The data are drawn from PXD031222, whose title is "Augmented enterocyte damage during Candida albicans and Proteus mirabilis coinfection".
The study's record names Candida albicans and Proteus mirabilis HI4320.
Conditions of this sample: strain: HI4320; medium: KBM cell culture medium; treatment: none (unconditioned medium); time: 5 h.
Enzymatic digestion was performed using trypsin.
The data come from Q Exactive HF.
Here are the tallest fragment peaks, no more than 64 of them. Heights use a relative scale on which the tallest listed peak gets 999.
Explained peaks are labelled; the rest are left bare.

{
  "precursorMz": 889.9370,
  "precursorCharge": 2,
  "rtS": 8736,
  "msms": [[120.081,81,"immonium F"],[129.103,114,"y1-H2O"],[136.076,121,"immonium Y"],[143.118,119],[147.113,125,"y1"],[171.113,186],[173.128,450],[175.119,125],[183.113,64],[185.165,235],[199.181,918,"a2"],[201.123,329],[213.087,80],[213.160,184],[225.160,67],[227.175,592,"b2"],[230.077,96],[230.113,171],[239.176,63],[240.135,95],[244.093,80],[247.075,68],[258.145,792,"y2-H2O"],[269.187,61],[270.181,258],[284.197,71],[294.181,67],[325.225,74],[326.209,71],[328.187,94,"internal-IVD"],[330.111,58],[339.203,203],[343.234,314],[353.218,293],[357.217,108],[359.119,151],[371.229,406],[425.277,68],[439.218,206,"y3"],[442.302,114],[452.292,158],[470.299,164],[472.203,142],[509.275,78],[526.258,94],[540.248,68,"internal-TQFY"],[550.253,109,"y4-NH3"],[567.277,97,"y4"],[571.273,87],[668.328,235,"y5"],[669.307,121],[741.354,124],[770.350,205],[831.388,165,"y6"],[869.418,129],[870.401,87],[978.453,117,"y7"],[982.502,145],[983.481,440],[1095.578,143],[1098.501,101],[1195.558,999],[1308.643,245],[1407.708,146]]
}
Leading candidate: LIVDMTQFYTQYEK [secure, 99%]
Modified residues: none
Elemental formula: C82H123N17O25S
Calculated mass: 1777.8597 Da
Precursor mass error: -0.1 ppm
Explained intensity: 32%
Cleavages seen: 7 of 13
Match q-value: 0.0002
Specificity: one end was not made by the enzyme